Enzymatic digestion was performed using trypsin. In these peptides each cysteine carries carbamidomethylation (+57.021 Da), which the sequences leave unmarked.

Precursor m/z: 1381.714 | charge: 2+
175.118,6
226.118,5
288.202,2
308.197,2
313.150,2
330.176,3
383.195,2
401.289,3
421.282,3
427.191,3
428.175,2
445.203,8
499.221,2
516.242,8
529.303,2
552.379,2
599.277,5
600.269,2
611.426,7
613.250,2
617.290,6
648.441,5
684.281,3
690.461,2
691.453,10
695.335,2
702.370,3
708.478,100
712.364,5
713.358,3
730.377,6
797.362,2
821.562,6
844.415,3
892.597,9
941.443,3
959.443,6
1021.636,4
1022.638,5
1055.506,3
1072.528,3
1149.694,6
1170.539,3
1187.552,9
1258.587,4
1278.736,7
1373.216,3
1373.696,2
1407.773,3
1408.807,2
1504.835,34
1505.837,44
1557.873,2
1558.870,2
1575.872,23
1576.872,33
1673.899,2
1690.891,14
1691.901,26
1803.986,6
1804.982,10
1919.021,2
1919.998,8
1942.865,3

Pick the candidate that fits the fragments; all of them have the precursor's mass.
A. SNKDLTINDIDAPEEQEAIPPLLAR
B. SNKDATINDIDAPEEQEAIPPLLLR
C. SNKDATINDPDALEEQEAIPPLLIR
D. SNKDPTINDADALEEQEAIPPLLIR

B = SNKDATINDIDAPEEQEAIPPLLLR. Matches (b and y ions) = 3 for A, 26 for B, 20 for C and 13 for D.

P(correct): 99%
Annotated peaks:
- y1, 175.118
- y2, 288.202
- int IPP, 308.197
- b3-NH3, 313.150
- b3, 330.176
- y3, 401.289
- int IPPL, 421.282
- b4-H2O, 427.191
- b4-NH3, 428.175
- b4, 445.203
- b5-NH3, 499.221
- b5, 516.242
- b6-H2O, 599.277
- b6-NH3, 600.269
- y5, 611.426
- b6, 617.290
- int PEEQEA, 684.281
- y6-NH3, 691.453
- y6, 708.478
- b7-H2O, 712.364
- b7, 730.377
- y7, 821.562
- b8, 844.415
- y8, 892.597
- b9-H2O, 941.443
- b9, 959.443
- y9, 1021.636
- y9 iso1, 1022.638
- b10-NH3, 1055.506
- b10, 1072.528
- y10, 1149.694
- b11-NH3, 1170.539
- b11, 1187.552
- b12, 1258.587
- y11, 1278.736
- p-NH3^2+, 1373.216
- y12, 1407.773
- y13, 1504.835
- y13 iso1, 1505.837
- y14-H2O, 1557.873
- y14-NH3, 1558.870
- y14, 1575.872
- y14 iso1, 1576.872
- y15-NH3, 1673.899
- y15, 1690.891
- y15 iso1, 1691.901
- y16, 1803.986
- y16 iso1, 1804.982
- y17, 1919.021